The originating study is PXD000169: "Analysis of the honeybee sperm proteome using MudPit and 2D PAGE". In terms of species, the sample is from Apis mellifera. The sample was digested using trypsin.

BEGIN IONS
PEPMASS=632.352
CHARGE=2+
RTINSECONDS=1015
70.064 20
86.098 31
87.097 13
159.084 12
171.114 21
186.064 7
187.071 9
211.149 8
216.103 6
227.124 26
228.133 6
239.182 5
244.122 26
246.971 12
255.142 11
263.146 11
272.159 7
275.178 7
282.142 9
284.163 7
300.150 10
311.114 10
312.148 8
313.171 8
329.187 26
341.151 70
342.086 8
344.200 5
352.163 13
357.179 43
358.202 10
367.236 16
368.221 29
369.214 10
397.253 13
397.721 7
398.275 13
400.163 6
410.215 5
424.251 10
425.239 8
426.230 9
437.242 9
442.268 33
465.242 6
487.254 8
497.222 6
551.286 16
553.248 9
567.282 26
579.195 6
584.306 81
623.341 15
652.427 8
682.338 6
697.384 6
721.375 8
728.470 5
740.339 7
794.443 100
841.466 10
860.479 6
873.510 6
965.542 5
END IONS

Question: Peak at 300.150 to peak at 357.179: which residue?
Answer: It works out to 57.029, which fits glycine (G) (residue mass 57.021).

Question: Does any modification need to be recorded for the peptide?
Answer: No, none.

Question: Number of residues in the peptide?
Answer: The peptide is 12 residues long.

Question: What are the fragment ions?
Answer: 70.064 is imm P, 86.098 is imm L/I, 171.114 is b2, 187.071 is internal GE, 211.149 is internal LP, 272.159 is a3, 282.142 is b3-H2O, 300.150 is b3, 329.187 is a4, 341.151 is internal PEN, 357.179 is b4, 358.202 is y3, 397.721 is y7 2+, 437.242 is internal PLPE, 487.254 is y4, 551.286 is internal PLPEN, 567.282 is y5-NH3, 584.306 is y5, 623.341 is p-H2O 2+, 697.384 is y6, 794.443 is y7

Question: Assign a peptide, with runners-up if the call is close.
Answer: LGEGLPLPENPK (prob. 0.99)

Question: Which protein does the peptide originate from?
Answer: DnaJ homolog subfamily B member 13-like (727642, A0A7M7G2Z9), residues 281 to 292.

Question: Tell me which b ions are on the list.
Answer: b2, b3 and b4.

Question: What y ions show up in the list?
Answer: y3, y4, y5, y6 and y7.